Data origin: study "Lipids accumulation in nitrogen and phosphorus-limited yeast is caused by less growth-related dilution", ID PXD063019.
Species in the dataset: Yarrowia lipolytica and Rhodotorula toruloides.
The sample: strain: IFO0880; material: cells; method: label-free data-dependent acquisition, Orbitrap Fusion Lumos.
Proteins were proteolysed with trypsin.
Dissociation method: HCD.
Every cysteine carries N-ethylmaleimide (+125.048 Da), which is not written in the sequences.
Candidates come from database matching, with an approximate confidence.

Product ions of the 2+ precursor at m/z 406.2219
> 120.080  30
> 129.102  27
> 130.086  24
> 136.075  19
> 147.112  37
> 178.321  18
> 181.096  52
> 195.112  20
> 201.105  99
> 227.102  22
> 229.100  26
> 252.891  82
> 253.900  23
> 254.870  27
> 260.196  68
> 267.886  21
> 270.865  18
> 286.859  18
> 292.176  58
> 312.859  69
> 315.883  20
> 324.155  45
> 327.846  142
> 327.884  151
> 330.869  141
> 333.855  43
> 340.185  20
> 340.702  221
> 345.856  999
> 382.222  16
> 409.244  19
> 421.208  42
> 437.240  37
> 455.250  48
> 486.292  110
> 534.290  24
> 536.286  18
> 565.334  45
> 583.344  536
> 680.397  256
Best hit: MPPPEIK
Conf.: 98%
Competing matches: none close
Molecular formula: C37H62N8O10S
Monoisotopic mass: 810.4310 Da
Explained intensity: 47%
Cleavages seen: 5 of 6
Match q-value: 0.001
Measured neutral mass: 810.429 Da
Residues the ladder does not order: P4-E5
Peak annotations: 129.102 (y1-18), 130.086 (y1-17), 147.112 (y1), 195.112 (int PP), 201.105 (a2), 227.102 (int PE), 229.100 (b2), 260.196 (y2), 292.176 (y5(2+)), 324.155 (int PPE), 340.185 (int PEI), 340.702 (y6(2+)), 421.208 (int PPPE), 437.240 (int PPEI), 486.292 (y4), 534.290 (int PPPEI), 565.334 (y5-18), 583.344 (y5), 680.397 (y6)